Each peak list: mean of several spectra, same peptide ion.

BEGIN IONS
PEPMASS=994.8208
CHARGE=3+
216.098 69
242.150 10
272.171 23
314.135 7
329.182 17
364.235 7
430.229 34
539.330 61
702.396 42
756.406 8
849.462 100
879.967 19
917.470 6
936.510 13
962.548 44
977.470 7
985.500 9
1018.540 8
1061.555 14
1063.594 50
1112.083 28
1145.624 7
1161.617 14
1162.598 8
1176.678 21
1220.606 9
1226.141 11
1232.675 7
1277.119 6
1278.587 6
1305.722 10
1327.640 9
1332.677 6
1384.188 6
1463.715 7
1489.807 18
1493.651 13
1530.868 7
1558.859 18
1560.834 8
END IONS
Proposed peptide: SQLTDDDSQFKNNPSELTIFYPAVPR
Confidence: very likely, 90%
Next best: none
Mods: none; Calculated monoisotopic mass: 2981.4407 Da; Intensity explained: 71%; Bond coverage: 12 of 25; Species: Escherichia coli
Peak annotations: 216.098 b2; 242.150 internal QL; 272.171 y2; 314.135 internal PSE; 329.182 b3; 430.229 b4; 539.330 y5; 702.396 y6; 849.462 y7; 962.548 y8; 1063.594 y9; 1176.678 y10; 1277.119 y22++; 1305.722 y11; 1327.640 y23++; 1384.188 y24++; 1489.807 y13; 1493.651 b13

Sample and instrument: This sample is of Escherichia coli origin. Tandem mass spectra were obtained by HCD.